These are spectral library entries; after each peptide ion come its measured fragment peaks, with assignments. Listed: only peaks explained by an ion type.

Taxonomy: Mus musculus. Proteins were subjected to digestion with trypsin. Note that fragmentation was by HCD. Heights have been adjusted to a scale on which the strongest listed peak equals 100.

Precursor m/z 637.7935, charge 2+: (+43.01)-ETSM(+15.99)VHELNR
- 102.056;10 "imm. E"
- 110.072;10 "imm. H"
- 145.061;9 "a1"
- 173.056;35 "b1"
- 175.119;11 "y1"
- 256.093;4 "b2-H2O"
- 274.103;9 "b2"
- 289.162;10 "y2"
- 334.678;14 "y5++"
- 343.125;15 "b3-H2O"
- 402.247;24 "y3"
- 457.728;4 "y7++"
- 469.247;12 "y8-CH4SO++"
- 501.246;12 "y8++"
- 519.772;13 "y9-CH4SO++"
- 531.289;42 "y4"
- 551.770;13 "y9++"
- 605.794;12 "prec-CH4SO++"
- 651.321;4 "y5-NH3"
- 668.348;100 "y5"
- 767.416;34 "y6"
- 850.455;17 "y7-CH4SO"
- 914.451;4 "y7"
- 937.485;23 "y8-CH4SO"
- 1001.487;8 "y8"
- 1038.535;14 "y9-CH4SO"
Confidence in the match: fairly confident, 90%